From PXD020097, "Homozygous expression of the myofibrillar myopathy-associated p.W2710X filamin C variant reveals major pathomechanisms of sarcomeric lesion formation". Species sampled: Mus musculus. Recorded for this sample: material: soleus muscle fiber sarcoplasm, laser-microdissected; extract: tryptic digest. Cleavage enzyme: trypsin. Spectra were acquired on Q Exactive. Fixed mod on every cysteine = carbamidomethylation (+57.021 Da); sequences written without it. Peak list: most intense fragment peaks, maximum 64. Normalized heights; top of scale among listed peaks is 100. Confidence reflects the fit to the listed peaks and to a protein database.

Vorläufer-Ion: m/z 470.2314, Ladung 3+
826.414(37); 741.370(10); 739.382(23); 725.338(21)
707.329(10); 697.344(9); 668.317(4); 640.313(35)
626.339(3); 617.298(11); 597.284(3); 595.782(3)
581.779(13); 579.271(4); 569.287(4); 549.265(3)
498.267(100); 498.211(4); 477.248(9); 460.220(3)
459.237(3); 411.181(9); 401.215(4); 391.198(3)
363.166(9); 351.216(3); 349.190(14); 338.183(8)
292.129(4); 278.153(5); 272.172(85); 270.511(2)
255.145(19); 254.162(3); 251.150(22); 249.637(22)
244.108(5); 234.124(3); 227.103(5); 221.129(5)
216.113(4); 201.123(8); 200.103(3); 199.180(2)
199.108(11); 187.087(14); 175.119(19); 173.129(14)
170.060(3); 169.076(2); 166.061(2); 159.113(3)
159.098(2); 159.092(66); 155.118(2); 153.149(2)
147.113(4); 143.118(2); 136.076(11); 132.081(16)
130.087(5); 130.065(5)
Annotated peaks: 175.119 = y1 +R, 272.172 = y2 +P, 401.215 = y3 +E, 498.267 = y4 +P, 249.637 = y4(2+), 741.370 = y6 +GW, 251.150 = b2 +LH, 411.181 = b3 +C, 498.211 = b4 +S, 597.284 = b5 +V, 668.317 = b6 +A, 725.338 = b7 +G, 254.162 = y2-H2O, 255.145 = y2-NH3, 579.271 = b5-H2O, 707.329 = b7-H2O, 569.287 = a5, 697.344 = a7, 199.108 = int PE-CO, 216.113 = int GW-CO, 227.103 = int PE, 244.108 = int GW, 159.092 = imm. W
Sequence: LHCSVAGWPEPR
Confidence: 0.99
Mods: only the fixed ones; Molecular formula: C62H93N19O17S; Monoisotopic mass: 1407.6718 Da; Share of listed intensity explained: 60%; Bond coverage: 10 of 11; Precursor neutral mass: 1407.672 Da